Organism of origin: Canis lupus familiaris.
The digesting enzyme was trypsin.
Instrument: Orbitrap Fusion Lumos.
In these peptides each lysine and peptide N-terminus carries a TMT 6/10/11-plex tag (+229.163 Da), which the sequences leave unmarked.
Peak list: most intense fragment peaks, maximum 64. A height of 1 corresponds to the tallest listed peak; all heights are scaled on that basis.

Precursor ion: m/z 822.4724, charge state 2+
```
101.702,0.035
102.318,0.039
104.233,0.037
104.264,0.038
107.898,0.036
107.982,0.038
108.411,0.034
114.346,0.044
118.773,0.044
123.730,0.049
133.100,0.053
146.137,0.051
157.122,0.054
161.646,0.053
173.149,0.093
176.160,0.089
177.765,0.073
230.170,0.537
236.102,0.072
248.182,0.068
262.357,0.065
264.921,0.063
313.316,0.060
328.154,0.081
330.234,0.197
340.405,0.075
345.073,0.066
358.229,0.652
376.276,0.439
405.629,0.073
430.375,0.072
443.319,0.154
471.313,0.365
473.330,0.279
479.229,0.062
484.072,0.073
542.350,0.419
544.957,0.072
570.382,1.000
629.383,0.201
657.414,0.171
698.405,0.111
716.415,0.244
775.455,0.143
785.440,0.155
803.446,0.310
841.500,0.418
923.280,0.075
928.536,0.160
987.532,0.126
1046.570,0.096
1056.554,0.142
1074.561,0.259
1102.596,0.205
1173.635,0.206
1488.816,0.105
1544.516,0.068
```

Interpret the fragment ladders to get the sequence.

The neutral mass calculated from the precursor m/z 822.4724 and charge 2+ is 1642.930 Da.

In the y series, reading runs from the C-terminus and begins at water plus a proton (19.018):
y1 376.276: +357.258 = K(+229.16)
y2 473.330: +97.054 = P
y3 570.382: +97.052 = P
y4 657.414: +87.032 = S
y6 841.500: +184.086 = tentatively P + S, order unknown
y7 928.536: +87.036 = S
y9 1102.596: +174.060 = tentatively A + C, or S + S, order unknown
y10 1173.635: +71.039 = A
Last y ion to whole peptide (MH+): 470.30 = tentatively L/I + Q, after taking off the terminal +229.16, order unknown

b series (read from the N-terminus; start 1.007, a proton):
b1 358.229: +357.222 = Q with the terminal +229.16
b2 471.313: +113.084 = L/I
b3 542.350: +71.037 = A
b4 629.383: +87.033 = S
b5 716.415: +87.032 = S
b6 803.446: +87.031 = S
b8 987.532: +184.086 = tentatively P + S, order unknown
b9 1074.561: +87.029 = S
From the end of the b ladder to the whole peptide (MH+, less water): 551.37 = a gap of unknown composition

Together the steps give QLASSS(184.086 Da)SPPK, with each open stretch written as its mass. Each L may be isoleucine.

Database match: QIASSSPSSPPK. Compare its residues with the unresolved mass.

Gap 184.086 -> PS (184.085)
Calculated mass 1642.930 Da; observed 1642.930 Da.

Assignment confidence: confident, 99%
Assignments:
- y3, 570.382
- b1, 358.229
- whole tag, 230.170
- y1, 376.276
- b3, 542.350
- y6, 841.500
- b2, 471.313
- b6, 803.446
- y2, 473.330
- b9, 1074.561
- b5, 716.415
- y10, 1173.635
- y9, 1102.596
- b4, 629.383
- a1, 330.234
- y4, 657.414
- y7, 928.536
- b6-H2O, 785.440
- a2, 443.319
- a6, 775.455
- b9-H2O, 1056.554
- b8, 987.532
- b5-H2O, 698.405
- a9, 1046.570